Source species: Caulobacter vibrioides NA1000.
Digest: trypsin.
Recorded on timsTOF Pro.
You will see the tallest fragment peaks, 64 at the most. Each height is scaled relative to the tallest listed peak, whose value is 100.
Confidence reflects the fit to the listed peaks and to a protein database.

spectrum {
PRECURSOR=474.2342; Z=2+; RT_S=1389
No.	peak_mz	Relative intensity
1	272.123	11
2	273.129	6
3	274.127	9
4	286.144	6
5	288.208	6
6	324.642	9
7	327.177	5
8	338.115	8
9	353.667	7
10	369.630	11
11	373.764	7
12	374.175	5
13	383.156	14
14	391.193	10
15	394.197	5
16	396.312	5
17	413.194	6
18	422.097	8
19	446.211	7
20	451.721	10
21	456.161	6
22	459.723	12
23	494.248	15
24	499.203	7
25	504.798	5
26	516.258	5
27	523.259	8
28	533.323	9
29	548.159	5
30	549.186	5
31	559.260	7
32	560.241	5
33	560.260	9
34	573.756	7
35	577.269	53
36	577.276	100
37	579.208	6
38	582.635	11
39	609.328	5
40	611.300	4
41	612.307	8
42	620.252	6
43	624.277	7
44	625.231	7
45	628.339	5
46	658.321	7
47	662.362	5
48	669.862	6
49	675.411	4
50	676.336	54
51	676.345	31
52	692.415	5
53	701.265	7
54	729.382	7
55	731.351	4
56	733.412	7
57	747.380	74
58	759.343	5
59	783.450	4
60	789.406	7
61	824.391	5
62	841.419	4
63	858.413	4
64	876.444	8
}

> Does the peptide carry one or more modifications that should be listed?
No modification to report.

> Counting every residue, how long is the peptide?
8 residues long.

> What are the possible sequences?
AEAVWSER
ID confidence: 98%

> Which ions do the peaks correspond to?
272.12 = b3, 391.19 = y3, 559.26 = y4-H2O, 560.24 = y4-NH3, 577.28 = y4, 658.32 = y5-H2O, 676.35 = y5, 729.38 = y6-H2O, 747.38 = y6, 858.41 = y7-H2O

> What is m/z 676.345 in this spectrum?
The peak at m/z 676.345 comes from y5, that is, the last 5 residues (VWSER), charge 1+.

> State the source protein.
Polyketide cyclase-dehydrase/lipid transport protein (CCNA_00493, A0A0H3C5J0), residues 141 to 148.

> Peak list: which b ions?
b3.

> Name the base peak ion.
The peak at m/z 577.276 is the ion y4, which here means the last 4 residues (WSER), charge 1+.